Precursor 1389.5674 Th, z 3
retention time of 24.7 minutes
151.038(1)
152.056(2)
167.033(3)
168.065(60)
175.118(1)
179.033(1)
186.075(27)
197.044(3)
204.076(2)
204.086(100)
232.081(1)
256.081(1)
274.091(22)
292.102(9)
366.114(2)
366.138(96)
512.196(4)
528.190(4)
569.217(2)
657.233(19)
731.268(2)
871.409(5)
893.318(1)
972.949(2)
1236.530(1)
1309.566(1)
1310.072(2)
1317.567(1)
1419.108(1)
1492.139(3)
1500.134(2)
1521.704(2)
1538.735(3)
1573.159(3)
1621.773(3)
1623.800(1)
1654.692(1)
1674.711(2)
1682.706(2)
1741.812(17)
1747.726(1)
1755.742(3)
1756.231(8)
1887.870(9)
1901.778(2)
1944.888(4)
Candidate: unidentified

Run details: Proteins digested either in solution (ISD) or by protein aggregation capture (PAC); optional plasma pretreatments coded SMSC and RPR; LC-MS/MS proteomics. The digesting enzyme was trypsin. Fragmentation technique: HCD.